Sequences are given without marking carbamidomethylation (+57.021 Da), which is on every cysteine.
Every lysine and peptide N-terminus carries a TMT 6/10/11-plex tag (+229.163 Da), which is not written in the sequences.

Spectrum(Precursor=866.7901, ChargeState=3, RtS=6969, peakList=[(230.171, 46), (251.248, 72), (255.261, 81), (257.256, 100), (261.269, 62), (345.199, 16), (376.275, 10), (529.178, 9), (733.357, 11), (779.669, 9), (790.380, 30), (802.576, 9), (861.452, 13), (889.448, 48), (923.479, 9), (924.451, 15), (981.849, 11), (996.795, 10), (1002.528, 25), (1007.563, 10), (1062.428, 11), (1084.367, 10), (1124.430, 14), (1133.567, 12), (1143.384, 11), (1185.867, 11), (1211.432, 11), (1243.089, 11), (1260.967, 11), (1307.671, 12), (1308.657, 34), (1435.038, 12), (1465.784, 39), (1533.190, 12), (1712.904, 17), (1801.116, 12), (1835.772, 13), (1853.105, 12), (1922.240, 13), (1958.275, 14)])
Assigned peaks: y1+ at 376.275 | y5+ at 924.451 | y8+ at 1465.784 | b1+ at 345.199 | b5+ at 733.357 | b6+ at 790.380 | b7+ at 889.448 | b8+ at 1002.528 | b9+ at 1133.567 | a7+ at 861.452 | cleaved tag at 230.171
Peptide: DVSSDGVIMPSKCEVCK [almost certain, 99%]
Chemical formula: C101[13C]12H191N24[15N]3O35S3; Error: +0.5 ppm; Backbone bonds with an ion: 8 of 16; Measured neutral mass: 2597.348 Da; Specificity: one end was not made by the enzyme

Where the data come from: Derived from Mytilus galloprovincialis. Experimental condition: run type: fraction series; material: gills; mixed conditions: control, solvent control (acetone) and TDCPP 10 µg/L at 7 and 28 days; extract: high pH reversed-phase peptide fraction; fraction: fraction 5. The proteins were cleaved with trypsin. The experiment used LTQ Orbitrap Elite as its mass spectrometer.